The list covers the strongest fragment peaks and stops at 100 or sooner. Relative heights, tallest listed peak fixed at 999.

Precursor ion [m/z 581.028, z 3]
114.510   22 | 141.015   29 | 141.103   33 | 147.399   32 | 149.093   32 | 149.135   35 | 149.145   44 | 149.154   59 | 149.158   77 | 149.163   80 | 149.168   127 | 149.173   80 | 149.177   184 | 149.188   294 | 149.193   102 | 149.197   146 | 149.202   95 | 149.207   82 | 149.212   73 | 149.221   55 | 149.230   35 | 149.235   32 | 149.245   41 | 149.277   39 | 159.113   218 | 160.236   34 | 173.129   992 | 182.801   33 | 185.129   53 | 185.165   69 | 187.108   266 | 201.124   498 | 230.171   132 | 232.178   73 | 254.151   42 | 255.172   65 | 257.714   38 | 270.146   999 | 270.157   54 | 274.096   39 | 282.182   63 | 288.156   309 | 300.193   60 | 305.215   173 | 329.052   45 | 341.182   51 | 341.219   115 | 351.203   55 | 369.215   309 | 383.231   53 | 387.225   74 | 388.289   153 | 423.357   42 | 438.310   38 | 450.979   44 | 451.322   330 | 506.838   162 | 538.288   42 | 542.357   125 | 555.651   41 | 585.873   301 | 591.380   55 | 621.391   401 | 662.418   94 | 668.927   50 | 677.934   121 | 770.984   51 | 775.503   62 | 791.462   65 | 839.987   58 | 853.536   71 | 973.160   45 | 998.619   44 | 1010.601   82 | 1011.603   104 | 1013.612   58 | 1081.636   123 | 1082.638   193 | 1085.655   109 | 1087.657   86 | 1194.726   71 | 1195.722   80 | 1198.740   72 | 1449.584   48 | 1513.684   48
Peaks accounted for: y1 +K[+304.2071] 451.322 | y3++ +K[+304.2071]E 506.838 | y4++ +A 542.357 | y5++ +S 585.873 | y6++ +A 621.391 | y7++ +I 677.934 | y9++ +SV 770.984 | b2 +SL 201.124 | b3 +S 288.156 | b4 +V 387.225 | y7-H2O++ 668.927 | b3-H2O 270.146 | b4-H2O 369.215 | a2 173.129 | internal SV-CO 159.113 | internal IA 185.129 | internal SV 187.108 | internal LSV-H2O 282.182 | internal LSV 300.193 | internal SAK[+304.2071] 591.380 | internal ASAK[+304.2071] 662.418 | whole tag 305.215
Likeliest peptide: SLSVIASAK[+304.2071]EK[+304.2071], probability 99%
Elemental formula: C65[13C]14H139N15[15N]4O23; Monoisotopic mass: 1740.0642 Da; Share of listed intensity explained: 56%; Protein match: Metabotropic glycine receptor (Gpr158, Q8C419); Location: 902-912; Stretches of unproven order: S1-L2, K9-E10

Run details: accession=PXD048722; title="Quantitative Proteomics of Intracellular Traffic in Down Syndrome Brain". The sample was taken from Mus musculus. The sample: strain: Ts65Dn x B6C3F1 offspring; material: cerebral cortex synaptic fraction; extract: Triton-insoluble synaptic fraction. Proteins were subjected to digestion with trypsin. Data acquired on Orbitrap Fusion.